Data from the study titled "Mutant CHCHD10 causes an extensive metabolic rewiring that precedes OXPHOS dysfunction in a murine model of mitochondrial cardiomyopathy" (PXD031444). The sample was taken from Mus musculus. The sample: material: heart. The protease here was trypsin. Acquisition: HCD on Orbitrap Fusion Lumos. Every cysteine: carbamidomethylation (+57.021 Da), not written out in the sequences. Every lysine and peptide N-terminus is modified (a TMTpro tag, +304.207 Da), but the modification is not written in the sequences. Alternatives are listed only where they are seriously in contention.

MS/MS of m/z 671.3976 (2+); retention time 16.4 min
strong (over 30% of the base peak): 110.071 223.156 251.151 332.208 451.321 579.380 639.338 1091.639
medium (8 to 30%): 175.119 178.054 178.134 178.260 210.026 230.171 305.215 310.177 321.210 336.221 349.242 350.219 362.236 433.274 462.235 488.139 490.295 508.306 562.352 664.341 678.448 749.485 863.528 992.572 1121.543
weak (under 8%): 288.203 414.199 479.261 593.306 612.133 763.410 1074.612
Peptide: GCAAVQK (high, 98%)
Molecular formula: C45[13C]14H102N12[15N]4O16S | Mass error: +5.6 ppm | Cleavages seen: 5 of 6 | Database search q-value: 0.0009 | Protein match: Carbonyl reductase (NADPH) (Cbr1b, A0A1B0GRG8) | Residues: 43-49 | Measured neutral mass: 1340.781 Da | Order not fixed by the main ion series: C2-A3
Ion assignments: 451.32 = y1, 579.38 = y2, 678.45 = y3, 749.49 = y4, 362.24 = b1, 593.31 = b3, 664.34 = b4, 763.41 = b5, 562.35 = y2-NH3, 305.22 = intact tag